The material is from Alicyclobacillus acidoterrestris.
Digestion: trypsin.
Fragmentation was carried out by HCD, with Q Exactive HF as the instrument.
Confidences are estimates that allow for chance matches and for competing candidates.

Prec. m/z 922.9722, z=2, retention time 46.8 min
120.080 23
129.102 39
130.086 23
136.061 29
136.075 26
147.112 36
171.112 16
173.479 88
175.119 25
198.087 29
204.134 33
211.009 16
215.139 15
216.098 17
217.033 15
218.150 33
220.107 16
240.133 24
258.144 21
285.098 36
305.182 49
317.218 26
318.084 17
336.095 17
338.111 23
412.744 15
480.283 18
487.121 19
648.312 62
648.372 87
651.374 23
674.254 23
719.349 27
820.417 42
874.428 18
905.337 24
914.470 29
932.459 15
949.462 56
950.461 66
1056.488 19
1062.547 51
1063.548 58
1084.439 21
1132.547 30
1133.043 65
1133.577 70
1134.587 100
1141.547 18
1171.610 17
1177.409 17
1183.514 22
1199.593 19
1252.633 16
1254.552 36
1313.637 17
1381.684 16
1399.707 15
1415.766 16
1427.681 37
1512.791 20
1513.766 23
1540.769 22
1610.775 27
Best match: GGSEVDALRNSLNNLTGK (good)
Modified residues: none
Mass error: -4.9 ppm
Bonds covered: 7 of 17
Precursor neutral mass: 1843.930 Da
Order not shown by the fragments: G1-V5, D6-L12
Peak labels:
129.10  y1-H2O
130.09  y1-NH3
147.11  y1
204.13  y2
305.18  y3
648.31  b13-H2O^2+
914.47  precursor-NH3^2+
1171.61  a12
1199.59  b12
1313.64  b13
1415.77  y13
1427.68  b14
1540.77  b15